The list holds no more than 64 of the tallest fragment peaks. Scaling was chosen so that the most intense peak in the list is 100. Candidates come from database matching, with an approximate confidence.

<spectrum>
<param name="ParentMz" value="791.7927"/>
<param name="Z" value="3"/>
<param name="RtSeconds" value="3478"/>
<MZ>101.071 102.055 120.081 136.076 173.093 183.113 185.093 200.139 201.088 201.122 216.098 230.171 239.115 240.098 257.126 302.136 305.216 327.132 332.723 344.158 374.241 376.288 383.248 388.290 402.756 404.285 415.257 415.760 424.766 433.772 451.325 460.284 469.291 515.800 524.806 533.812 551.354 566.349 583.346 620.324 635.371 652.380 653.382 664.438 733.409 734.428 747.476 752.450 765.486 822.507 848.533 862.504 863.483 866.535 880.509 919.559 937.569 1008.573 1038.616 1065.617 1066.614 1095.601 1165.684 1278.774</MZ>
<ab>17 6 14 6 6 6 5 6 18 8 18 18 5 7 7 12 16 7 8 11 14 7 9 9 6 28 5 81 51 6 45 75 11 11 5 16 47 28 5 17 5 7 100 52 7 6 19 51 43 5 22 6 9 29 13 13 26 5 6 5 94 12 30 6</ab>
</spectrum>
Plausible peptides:
- (tmtpro)-VFLTTAEVISQQVSDK(tmtpro)	99%
Mods: a TMTpro tag on the N-terminus and a TMTpro tag on K16; Chemical formula: C94[13C]14H179N21[15N]4O33; Calculated monoisotopic mass: 2372.3448 Da; Precursor mass error: +4.8 ppm; Bonds covered: 15 of 15; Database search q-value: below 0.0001; Protein match: NADP-dependent malic enzyme (Me1, P06801); Residues: 477-492; Protein's organism: Mus musculus
Labelled peaks: 101.071 imm Q | 102.055 imm E | 120.081 imm F | 173.093 int TA | 183.113 int IS-H2O | 201.088 int AE | 201.122 int IS | 216.098 int SQ | 257.126 int QQ | 302.136 int TAE | 305.216 intact tag | 344.158 int SQQ | 376.288 a1 | 404.285 b1 | 451.325 y1 | 551.354 b2 | 566.349 y2 | 635.371 y3-H2O | 653.382 y3 | 664.438 b3 | 747.476 b4-H2O | 752.450 y4 | 765.486 b4 | 862.504 y5-H2O | 863.483 y5-NH3 | 866.535 b5 | 880.509 y5 | 919.559 b6-H2O | 937.569 b6 | 1008.573 y6 | 1038.616 a7 | 1066.614 b7 | 1095.601 y7 | 1165.684 b8 | 1278.774 b9

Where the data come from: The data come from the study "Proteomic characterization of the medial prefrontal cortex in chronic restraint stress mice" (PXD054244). Species: Mus musculus. Sample details: material: medial prefrontal cortex. Protein cleavage by trypsin. Acquisition instrument: Orbitrap Fusion Lumos.